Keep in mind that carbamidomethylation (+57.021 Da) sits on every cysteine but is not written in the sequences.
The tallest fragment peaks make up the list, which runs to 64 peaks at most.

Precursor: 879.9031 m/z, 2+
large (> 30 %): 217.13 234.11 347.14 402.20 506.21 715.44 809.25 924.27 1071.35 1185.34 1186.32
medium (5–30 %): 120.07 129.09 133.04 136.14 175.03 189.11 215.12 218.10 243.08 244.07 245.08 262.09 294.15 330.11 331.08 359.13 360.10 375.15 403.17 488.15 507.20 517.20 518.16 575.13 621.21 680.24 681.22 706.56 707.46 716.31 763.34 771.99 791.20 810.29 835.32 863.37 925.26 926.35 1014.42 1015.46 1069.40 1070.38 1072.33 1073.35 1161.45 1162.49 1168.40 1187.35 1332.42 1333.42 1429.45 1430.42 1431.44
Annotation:
175.03 → y1
402.20 → y4
517.20 → y5
680.24 → y6
809.25 → y7
924.27 → y8
1071.35 → y9
1185.34 → y10
1332.42 → y11
1429.45 → y12
715.44 → y12 2+
771.99 → y13 2+
217.13 → b2
330.11 → b3
835.32 → b7
791.20 → y7-H2O
1168.40 → y10-NH3
189.11 → a2
120.07 → F immonium
403.17 → y4 iso1
681.22 → y6 iso1
810.29 → y7 iso1
925.26 → y8 iso1
1072.33 → y9 iso1
1186.32 → y10 iso1
1333.42 → y11 iso1
1430.42 → y12 iso1
Peptide: SELPFNFDEYDGAVR (99%)
PTMs: none
Calculated monoisotopic mass: 1757.7897 Da
Intensity explained: 53%
Bonds covered: 11 of 14
From protein: Uncharacterized protein (A0A913XQA7)
Protein's organism: Exaiptasia diaphana
Neutral mass: 1757.792 Da
Cleavage: one end was not made by the enzyme
Stretches of unproven order: S1-E2, G12-V14

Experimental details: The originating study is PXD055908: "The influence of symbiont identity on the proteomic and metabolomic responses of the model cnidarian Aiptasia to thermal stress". Organism: Exaiptasia diaphana. Sample conditions: material: host tissue fraction (symbionts removed). The sample was digested using trypsin. Instrument: Orbitrap Fusion Lumos, HCD. Expect fragment mass errors of up to 0.5 m/z.